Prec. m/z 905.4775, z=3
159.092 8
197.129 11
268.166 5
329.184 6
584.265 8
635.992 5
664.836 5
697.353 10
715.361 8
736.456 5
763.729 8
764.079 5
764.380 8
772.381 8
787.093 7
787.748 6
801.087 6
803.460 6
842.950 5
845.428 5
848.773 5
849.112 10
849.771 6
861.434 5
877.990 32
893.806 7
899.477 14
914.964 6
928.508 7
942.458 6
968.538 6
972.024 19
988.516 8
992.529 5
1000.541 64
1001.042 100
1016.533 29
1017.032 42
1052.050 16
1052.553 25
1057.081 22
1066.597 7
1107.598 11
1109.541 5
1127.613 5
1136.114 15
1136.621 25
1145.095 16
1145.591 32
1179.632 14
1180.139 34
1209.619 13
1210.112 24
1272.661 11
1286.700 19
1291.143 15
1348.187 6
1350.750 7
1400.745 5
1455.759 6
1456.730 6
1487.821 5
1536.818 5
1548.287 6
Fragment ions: 1066.597 -> y10+, 1350.750 -> y13+ +NAV, 1487.821 -> y14+ +H, 877.990 -> y17++ +PAV, 928.508 -> y18++ +T, 972.024 -> y19++ +S, 1000.541 -> y20++ +G, 1057.081 -> y21++ +I, 1107.598 -> y22++ +T, 1136.114 -> y23++ +G, 1179.632 -> y24++ +S, 1272.661 -> y26++ +GE, 848.773 -> y26+++, 715.361 -> b8+, 772.381 -> b9+ +G, 1127.613 -> y23-NH3++, 584.265 -> b7-H2O+, 697.353 -> b8-H2O+, 942.458 -> b11-H2O+, 1209.619 -> b14-H2O+, 899.477 -> parent-H2O+++, 268.166 -> int. PAV, 329.184 -> int. GTIG, 849.112 -> y26+++ isotope, 1001.042 -> y20++ isotope, 1136.621 -> y23++ isotope, 1180.139 -> y24++ isotope
ID: GIGESGTIGSTPAVHNAVVDALSHLGVR (90%)
Chemical formula: C116H192N36O39
Theoretical neutral mass: 2713.4147 Da
Error: -1.5 ppm
Backbone bonds with an ion: 12 of 27
Protein: Carbon monoxide dehydrogenase large chain (cutL4, A0A0D8FQ56)
Position in protein: 712-739
Organism: Ferrimicrobium acidiphilum
Precursor neutral mass: 2713.411 Da
Order taken from the database: G1-I2, G3-E4, P12-V14, N16-V18, V19-R28

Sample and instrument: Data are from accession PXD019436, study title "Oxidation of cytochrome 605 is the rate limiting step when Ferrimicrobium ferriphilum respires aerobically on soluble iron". The biological material was derived from Ferrimicrobium acidiphilum DSM 19497. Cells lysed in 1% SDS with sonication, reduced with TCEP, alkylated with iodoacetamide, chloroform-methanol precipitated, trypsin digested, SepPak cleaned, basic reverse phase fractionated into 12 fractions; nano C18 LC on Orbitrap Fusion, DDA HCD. Conditions of this sample: strain: DSM 19497; material: cells. Protein digestion was performed with trypsin. Which instrument and fragmentation? Orbitrap Fusion and HCD.